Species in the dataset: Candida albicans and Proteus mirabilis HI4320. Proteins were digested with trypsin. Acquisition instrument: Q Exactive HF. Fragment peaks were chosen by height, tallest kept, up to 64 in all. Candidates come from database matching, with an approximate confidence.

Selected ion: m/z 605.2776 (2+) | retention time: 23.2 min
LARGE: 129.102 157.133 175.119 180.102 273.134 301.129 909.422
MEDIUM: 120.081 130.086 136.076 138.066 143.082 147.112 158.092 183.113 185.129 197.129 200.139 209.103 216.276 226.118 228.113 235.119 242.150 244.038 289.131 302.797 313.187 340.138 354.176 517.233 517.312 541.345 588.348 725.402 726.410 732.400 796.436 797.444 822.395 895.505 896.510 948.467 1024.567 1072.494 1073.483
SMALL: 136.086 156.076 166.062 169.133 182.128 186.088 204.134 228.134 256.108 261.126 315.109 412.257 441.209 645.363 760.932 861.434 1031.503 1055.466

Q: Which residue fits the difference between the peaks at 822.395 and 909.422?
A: The gap amounts to 87.027; the matching residue is serine (S) at residue mass 87.032.

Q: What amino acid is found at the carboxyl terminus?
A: R = arginine.

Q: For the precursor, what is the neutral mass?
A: Result 1208.541 Da; calc: (m/z − 1.00728) × 2.

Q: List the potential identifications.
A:
- HYSPQQYMR (0.99)

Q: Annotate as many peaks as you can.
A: {"Imm-Y": 136.076, "y1-NH3": 158.092, "y1": 175.119, "a2": 273.134, "y2-NH3": 289.131, "b2": 301.129, "int PQQ": 354.176, "int SPQQ": 441.209, "y6": 822.395, "y7": 909.422, "y8-NH3": 1055.466, "y8": 1072.494}
Probably mixed in: AIQVAHATVAAR, 2+, precursor 604.35. Ions: b2 185.129, b3 313.187, b4 412.257, y5 517.312, y6 588.348, y7 725.402, y8 796.436, y9 895.505